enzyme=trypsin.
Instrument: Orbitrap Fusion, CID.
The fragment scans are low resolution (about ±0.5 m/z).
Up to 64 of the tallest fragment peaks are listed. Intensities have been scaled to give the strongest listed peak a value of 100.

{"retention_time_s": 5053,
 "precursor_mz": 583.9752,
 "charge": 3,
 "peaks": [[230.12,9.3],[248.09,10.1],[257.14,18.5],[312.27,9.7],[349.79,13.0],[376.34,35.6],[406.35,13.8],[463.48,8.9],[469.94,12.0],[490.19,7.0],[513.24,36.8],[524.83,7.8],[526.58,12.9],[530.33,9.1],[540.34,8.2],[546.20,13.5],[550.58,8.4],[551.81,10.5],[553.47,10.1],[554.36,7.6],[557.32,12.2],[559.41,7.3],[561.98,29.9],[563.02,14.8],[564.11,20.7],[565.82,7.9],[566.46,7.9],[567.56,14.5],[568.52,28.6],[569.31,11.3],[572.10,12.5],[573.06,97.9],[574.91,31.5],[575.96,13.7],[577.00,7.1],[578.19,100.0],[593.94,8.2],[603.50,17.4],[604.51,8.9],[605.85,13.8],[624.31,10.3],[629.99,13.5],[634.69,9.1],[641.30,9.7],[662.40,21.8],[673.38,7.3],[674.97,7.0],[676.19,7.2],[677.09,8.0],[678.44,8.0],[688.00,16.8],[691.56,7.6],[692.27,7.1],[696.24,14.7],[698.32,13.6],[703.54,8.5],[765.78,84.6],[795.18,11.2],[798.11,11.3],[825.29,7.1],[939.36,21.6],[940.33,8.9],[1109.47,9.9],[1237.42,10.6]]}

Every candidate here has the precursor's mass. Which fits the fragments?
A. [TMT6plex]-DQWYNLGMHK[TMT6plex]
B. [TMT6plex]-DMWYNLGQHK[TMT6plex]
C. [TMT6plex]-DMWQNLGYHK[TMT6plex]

The answer is B. The b and y ions that match come to 7 for A, 15 for B and 8 for C.

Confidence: 0.99
Fragment assignments:
- y1+ +K[TMT6plex], 376.34
- y2+ +H, 513.24
- y2++, 257.14
- y3+ +Q, 641.30
- y4+ +G, 698.32
- y4++, 349.79
- y5++ +L, 406.35
- y6++ +N, 463.48
- y9++ +MWY, 703.54
- b3+ +[TMT6plex]-DMW, 662.40
- b4+ +Y, 825.29
- b5+ +N, 939.36
- b6++ +L, 526.58
- b7+ +G, 1109.47
- b8+ +Q, 1237.42
- b9++ +H, 688.00
- y3-NH3+, 624.31
- b7-H2O++, 546.20
- p-H2O+++, 578.19
- b5+ isotope, 940.33